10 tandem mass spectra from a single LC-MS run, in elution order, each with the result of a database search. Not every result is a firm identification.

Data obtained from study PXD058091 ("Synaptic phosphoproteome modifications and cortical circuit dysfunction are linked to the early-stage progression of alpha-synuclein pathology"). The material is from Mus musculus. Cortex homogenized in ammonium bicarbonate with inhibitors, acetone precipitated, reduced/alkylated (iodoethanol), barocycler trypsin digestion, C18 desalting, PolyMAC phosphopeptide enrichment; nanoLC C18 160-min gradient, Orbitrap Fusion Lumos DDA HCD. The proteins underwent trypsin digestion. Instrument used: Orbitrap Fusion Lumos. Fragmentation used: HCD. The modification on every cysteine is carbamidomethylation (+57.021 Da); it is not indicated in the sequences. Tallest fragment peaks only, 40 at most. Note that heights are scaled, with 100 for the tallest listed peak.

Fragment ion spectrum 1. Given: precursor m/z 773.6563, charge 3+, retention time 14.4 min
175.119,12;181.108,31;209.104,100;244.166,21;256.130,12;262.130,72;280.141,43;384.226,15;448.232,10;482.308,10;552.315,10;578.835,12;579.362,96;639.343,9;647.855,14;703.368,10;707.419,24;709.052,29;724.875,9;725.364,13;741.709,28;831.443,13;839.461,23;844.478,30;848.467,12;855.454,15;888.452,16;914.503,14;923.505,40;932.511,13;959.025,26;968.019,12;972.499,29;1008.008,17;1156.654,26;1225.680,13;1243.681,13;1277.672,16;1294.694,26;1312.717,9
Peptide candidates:
- ATTDNS(ph)PSS(ph)KAEDGPAKEEPK - 20%
- ATTDNS(ph)PS(ph)SKAEDGPAKEEPK - 15%
- AT(ph)TDNS(ph)PSSKAEDGPAKEEPK - 10%
- ATTDNSPS(ph)S(ph)KAEDGPAKEEPK - 5%
Positional isomers that this scan does not fully resolve.
Matched peaks (best match): [(244.17, "y_2"), (256.13, "b_3-H2O"), (855.45, "y_8")]

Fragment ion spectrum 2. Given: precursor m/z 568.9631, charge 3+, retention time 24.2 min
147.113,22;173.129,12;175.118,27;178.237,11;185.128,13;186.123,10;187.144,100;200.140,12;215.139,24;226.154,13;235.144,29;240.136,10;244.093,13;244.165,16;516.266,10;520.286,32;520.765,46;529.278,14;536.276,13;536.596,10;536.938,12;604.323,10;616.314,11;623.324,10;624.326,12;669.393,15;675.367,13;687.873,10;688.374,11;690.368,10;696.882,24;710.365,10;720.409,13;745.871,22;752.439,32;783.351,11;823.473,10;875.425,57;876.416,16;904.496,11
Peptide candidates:
- TLAGDVKTS(ph)PPRSAPK - 70%
- TLAGDVKT(ph)SPPRSAPK - 15%
Positional isomers that this scan does not fully resolve.
Matched peaks (best match): [(147.11, "y_1"), (187.14, "a_2"), (215.14, "b_2"), (226.15, "y_2-H2O"), (244.09, "internal AGD"), (244.17, "y_2"), (624.33, "y_11^2+"), (696.88, "y_14-H3PO4^2+"), (745.87, "y_14^2+"), (752.44, "y_7")]

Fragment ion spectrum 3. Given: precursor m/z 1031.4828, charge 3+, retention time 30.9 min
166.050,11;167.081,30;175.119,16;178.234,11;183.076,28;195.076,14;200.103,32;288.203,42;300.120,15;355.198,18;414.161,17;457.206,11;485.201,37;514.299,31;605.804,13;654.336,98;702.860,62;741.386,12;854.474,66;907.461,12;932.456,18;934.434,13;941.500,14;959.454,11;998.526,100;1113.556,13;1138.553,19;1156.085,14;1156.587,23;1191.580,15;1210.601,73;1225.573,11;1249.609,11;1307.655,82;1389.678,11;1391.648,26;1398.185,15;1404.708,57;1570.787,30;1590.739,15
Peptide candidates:
- AQPSDNAPEKGNKSPS(ph)PPPDGSPAATPEIR - 50%
- AQPSDNAPEKGNKS(ph)PSPPPDGSPAATPEIR - 35%
Positional isomers that this scan does not fully resolve.
Matched peaks (best match): [(175.12, "y_1"), (183.08, "b_2-NH3"), (200.10, "b_2"), (288.20, "y_2"), (300.12, "internal PSD"), (355.20, "internal PEK"), (414.16, "internal PSDN"), (485.20, "internal PSDNA"), (514.30, "y_4"), (605.80, "y_12^2+"), (654.34, "y_13^2+"), (702.86, "y_14^2+"), (854.47, "y_8"), (941.50, "y_9"), (998.53, "y_10"), (1113.56, "y_11"), (1156.09, "y_23-H3PO4^2+"), (1156.59, "y_23-H3PO4^2+ M+1"), (1210.60, "y_12"), (1307.66, "y_13"), (1398.19, "y_28-H3PO4^2+"), (1404.71, "y_14"), (1570.79, "y_16-H3PO4"), (1590.74, "b_16-H3PO4")]

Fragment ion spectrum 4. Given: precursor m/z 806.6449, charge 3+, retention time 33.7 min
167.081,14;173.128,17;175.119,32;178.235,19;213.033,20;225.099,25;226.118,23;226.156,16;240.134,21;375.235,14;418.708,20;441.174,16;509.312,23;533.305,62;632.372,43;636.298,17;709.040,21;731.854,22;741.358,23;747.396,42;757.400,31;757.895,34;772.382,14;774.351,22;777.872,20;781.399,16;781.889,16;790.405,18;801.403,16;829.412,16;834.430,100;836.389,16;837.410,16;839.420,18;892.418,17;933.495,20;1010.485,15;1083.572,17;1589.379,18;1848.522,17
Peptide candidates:
- S(ph)CDNAS(ph)AKSSDSDVSDVSAISR - 15%
- S(ph)CDNASAKSS(ph)DSDVSDVSAISR - 10%
- S(ph)CDNASAKSSDS(ph)DVSDVSAISR - 10%
- S(ph)CDNASAKS(ph)SDSDVSDVSAISR - 10%
Positional isomers that this scan does not fully resolve.
Matched peaks (best match): [(175.12, "y_1"), (375.24, "y_3"), (533.31, "y_5"), (632.37, "y_6"), (747.40, "y_7"), (834.43, "y_8"), (933.50, "y_9")]

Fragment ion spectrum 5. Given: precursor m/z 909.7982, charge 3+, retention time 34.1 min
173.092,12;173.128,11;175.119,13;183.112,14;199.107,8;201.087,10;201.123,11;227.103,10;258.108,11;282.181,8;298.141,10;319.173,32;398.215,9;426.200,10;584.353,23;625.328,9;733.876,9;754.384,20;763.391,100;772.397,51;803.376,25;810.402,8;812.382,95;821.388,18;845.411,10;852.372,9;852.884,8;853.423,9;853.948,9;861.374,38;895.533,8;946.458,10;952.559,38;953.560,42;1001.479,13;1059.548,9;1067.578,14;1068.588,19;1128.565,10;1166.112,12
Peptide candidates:
- VTVPEAQAKS(ph)PTAGDKDGPTLPSKPR - 50%
- VTVPEAQAKSPT(ph)AGDKDGPTLPSKPR - 10%
Positional isomers that this scan does not fully resolve.
Matched peaks (best match): [(173.13, "a_2"), (175.12, "y_1"), (183.11, "b_2-H2O"), (201.12, "b_2"), (282.18, "b_3-H2O"), (584.35, "y_5"), (895.53, "y_8"), (952.56, "y_9"), (953.56, "y_9 M+1"), (1067.58, "y_10")]

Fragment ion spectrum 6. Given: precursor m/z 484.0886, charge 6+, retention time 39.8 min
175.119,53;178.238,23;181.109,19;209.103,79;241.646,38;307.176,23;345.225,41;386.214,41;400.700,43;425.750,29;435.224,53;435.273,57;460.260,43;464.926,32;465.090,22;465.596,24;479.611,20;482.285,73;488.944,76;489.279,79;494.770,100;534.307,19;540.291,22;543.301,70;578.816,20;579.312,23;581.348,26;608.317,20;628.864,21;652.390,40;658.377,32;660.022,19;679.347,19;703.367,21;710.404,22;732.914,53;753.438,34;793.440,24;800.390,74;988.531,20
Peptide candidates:
- AHSAQIAKPIRPGHYPASS(ph)PTAVHAVR - 80%
- AHSAQIAKPIRPGHY(ph)PASSPTAVHAVR - 15%
Positional isomers that this scan does not fully resolve.
Matched peaks (best match): [(175.12, "y_1"), (181.11, "a_2"), (209.10, "b_2"), (241.65, "y_4^2+"), (345.23, "y_3"), (425.75, "y_8^2+"), (460.26, "y_9-H3PO4^2+"), (482.29, "y_4"), (488.94, "b_14^3+"), (489.28, "b_14^3+ M+1"), (543.30, "b_15^3+"), (581.35, "y_5"), (608.32, "b_6"), (652.39, "y_6"), (658.38, "internal PIRPGH"), (679.35, "b_7"), (732.91, "b_14^2+"), (753.44, "y_7")]

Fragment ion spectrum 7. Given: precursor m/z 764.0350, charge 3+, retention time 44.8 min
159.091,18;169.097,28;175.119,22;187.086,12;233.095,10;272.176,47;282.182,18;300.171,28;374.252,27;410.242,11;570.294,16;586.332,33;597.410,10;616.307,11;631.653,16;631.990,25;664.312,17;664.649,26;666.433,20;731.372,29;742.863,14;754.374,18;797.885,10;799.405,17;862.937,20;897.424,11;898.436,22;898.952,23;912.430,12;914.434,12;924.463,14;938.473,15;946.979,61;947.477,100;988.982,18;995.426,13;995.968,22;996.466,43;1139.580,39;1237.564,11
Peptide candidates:
- IWPALQSQEPKDSGS(ph)PDKAR - 70%
- IWPALQSQEPKDS(ph)GSPDKAR - 15%
Positional isomers that this scan does not fully resolve.
Matched peaks (best match): [(159.09, "imm(W)"), (169.10, "internal PA"), (175.12, "y_1"), (272.18, "a_2"), (282.18, "internal PAL"), (300.17, "b_2"), (374.25, "y_3"), (410.24, "internal PALQ"), (570.29, "y_11-H3PO4^2+"), (586.33, "y_5"), (664.31, "y_18^3+"), (664.65, "y_18^3+ M+1"), (731.37, "precursor-H3PO4^3+"), (799.41, "y_8-H3PO4"), (862.94, "y_16-H3PO4^2+"), (914.43, "y_9-H3PO4"), (946.98, "y_18-H3PO4^2+"), (947.48, "y_18-H3PO4^2+ M+1"), (995.97, "y_18^2+"), (996.47, "y_18^2+ M+1"), (1139.58, "y_11-H3PO4"), (1237.56, "y_11")]

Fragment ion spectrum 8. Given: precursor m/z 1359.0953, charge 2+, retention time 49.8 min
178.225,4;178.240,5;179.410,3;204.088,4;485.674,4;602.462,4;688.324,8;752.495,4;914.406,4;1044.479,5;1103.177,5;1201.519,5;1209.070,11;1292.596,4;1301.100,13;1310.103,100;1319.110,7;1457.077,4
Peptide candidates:
- SDISERPSVDDVES(ph)ETGSTGALETR - 25%
- SDISERPS(ph)VDDVESETGSTGALETR - 15%
- SDISERPSVDDVESETGS(ph)TGALETR - 5%
Positional isomers that this scan does not fully resolve.
Matched peaks (best match): [(688.32, "b_6"), (1044.48, "y_20-H3PO4^2+"), (1201.52, "b_11"), (1209.07, "y_23-H3PO4^2+"), (1310.10, "precursor-H3PO4^2+")]

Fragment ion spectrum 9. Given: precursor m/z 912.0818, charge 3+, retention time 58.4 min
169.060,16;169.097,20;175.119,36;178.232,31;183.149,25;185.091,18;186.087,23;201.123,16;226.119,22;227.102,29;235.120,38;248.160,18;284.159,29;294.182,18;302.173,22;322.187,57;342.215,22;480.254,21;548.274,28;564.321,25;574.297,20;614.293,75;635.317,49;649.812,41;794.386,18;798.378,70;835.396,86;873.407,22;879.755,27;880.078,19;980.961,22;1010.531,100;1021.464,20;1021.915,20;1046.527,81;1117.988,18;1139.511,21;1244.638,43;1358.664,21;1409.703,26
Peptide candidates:
- KNVTES(ph)SSFSGGDNPHVLYSPEFR - 25%
- KNVTESS(ph)SFSGGDNPHVLYSPEFR - 20%
- KNVTESSS(ph)FSGGDNPHVLYSPEFR - 20%
- KNVTESSSFS(ph)GGDNPHVLYSPEFR - 15%
Positional isomers that this scan does not fully resolve.
Matched peaks (best match): [(175.12, "y_1"), (226.12, "y_3^2+"), (322.19, "y_2"), (342.22, "b_3"), (548.27, "y_4"), (574.30, "y_9^2+"), (635.32, "y_5"), (794.39, "y_14^2+"), (798.38, "y_6"), (1010.53, "y_8"), (1244.64, "y_10"), (1358.66, "y_11")]

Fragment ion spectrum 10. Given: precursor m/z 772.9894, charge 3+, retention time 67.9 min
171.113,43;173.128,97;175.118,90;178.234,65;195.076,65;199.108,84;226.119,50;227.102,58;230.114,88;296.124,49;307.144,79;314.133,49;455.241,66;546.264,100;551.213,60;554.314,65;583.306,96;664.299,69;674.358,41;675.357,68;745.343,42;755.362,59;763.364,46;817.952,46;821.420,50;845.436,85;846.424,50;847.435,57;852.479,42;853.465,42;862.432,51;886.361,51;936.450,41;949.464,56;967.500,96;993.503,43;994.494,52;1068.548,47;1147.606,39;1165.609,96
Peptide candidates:
- AASADS(ph)TTEGT(ph)PTDGFTVLSTK - 10%
- AASADS(ph)TT(ph)EGTPTDGFTVLSTK - 10%
- AASADS(ph)T(ph)TEGTPTDGFTVLSTK - 10%
- AASADSTT(ph)EGT(ph)PTDGFTVLSTK - 5%
Positional isomers that this scan does not fully resolve.
Matched peaks (best match): [(230.11, "b_3"), (296.12, "internal PTD-H2O"), (314.13, "internal PTD"), (583.31, "y_11^2+"), (852.48, "y_8"), (967.50, "y_9"), (1068.55, "y_10"), (1147.61, "y_11-H2O"), (1165.61, "y_11")]